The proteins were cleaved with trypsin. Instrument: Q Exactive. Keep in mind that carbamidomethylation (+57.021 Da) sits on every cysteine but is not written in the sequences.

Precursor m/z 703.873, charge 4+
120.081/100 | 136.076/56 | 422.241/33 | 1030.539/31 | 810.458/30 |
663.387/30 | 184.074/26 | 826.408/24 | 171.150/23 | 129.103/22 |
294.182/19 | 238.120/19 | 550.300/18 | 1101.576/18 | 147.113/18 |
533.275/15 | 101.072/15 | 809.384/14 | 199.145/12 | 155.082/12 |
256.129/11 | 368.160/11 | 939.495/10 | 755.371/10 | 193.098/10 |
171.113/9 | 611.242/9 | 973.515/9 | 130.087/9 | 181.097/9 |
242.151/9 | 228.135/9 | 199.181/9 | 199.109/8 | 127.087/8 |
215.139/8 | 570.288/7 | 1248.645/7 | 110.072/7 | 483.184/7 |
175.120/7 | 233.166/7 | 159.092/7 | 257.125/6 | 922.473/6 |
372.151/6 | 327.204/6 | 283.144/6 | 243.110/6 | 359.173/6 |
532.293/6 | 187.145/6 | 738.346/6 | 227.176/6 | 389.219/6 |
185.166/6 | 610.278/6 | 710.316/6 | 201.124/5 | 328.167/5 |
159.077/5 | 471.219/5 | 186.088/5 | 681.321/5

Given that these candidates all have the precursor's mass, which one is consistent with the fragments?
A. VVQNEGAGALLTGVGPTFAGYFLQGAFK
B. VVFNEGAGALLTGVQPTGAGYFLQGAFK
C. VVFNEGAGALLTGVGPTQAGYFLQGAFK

(A)
Matched b and y ions per candidate: 16 for A, 10 for B and 10 for C.

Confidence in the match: 0.99
Matched peaks: {"101.072": "imm Q", "120.081": "imm F", "127.087": "internal GP-CO", "129.103": "y1-H2O", "130.087": "y1-NH3", "136.076": "imm Y", "147.113": "y1", "155.082": "internal GP", "159.077": "internal TG", "171.113": "internal PT-CO", "171.150": "a2", "181.097": "internal PT-H2O", "186.088": "internal QG", "187.145": "internal LT-CO", "199.109": "internal PT", "199.145": "b2", "199.181": "internal LL-CO", "215.139": "internal LT", "227.176": "internal LL", "228.135": "internal VQ", "238.120": "internal GPT-H2O", "242.151": "internal LQ", "243.110": "internal QN", "256.129": "internal GPT", "257.125": "internal QGA", "294.182": "y2", "327.204": "b3", "368.160": "internal GYF", "372.151": "internal QNE", "389.219": "internal FLQ", "422.241": "y4", "471.219": "internal VQNE", "533.275": "y5-NH3", "550.300": "y5", "570.288": "b5", "663.387": "y6", "681.321": "b7-NH3", "738.346": "b8-NH3", "755.371": "b8", "809.384": "b9-NH3", "810.458": "y7", "826.408": "b9", "922.473": "b10-NH3", "939.495": "b10", "973.515": "y8", "1030.539": "y9", "1101.576": "y10", "1248.645": "y11"}